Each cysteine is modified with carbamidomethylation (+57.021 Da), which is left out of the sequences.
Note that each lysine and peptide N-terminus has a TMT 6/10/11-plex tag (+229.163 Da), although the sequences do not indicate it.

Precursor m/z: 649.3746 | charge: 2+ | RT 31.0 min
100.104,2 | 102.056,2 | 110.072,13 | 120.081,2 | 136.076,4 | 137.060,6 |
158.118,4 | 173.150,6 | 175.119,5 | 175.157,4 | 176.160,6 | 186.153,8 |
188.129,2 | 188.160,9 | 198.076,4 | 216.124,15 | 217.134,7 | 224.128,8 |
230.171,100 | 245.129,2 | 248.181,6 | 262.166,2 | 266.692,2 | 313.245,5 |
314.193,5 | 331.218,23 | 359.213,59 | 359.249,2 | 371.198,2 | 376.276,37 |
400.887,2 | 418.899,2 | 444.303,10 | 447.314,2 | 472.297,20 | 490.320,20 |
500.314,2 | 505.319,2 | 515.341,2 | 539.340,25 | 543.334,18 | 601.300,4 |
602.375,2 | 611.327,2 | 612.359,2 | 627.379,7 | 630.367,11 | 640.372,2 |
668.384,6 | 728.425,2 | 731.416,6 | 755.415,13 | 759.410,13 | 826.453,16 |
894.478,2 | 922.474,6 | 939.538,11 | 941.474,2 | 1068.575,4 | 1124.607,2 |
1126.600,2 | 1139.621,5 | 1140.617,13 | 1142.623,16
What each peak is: y1 +K at 376.276; y2 +Y at 539.340; y3 +E at 668.384; y4 +S at 755.415; y5 +A at 826.453; y6 +I at 939.538; b1 +E at 359.213; b2 +I at 472.297; b3 +A at 543.334; b4 +S at 630.367; b5 +E at 759.410; b6 +Y at 922.474; y1-NH3 at 359.249; b4-H2O at 612.359; a1 at 331.218; a2 at 444.303; a3 at 515.341; a4 at 602.375; a5 at 731.416; a6 at 894.478; prec-H2O 2+ at 640.372; imm E at 102.056; imm Y at 136.076; whole tag at 230.171
What it could be:
1) EIASEYK, confident
Mods: only the fixed ones | Molecular formula: C53[13C]8H98N10[15N]2O18 | Monoisotopic mass: 1296.7331 Da | Protein: Nebulin (Neb, A0A571BF58) | Taxon: Mus musculus | Measured neutral mass: 1296.735 Da | Order not fixed by the main ion series: none

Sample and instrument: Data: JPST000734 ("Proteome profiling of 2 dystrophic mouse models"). Sample species: Mus musculus. Recorded for this sample: strain: C57BL/6 background; material: tibialis anterior muscle; health: mixed: healthy and Duchenne muscular dystrophy models; time: 16 weeks of age; multiplexed genotypes: wild type, mdx, mdx52 (3 mice each); fraction: IEF fraction 72. Proteins were digested with trypsin. Peptides were fragmented with HCD and the spectra were recorded on Q Exactive.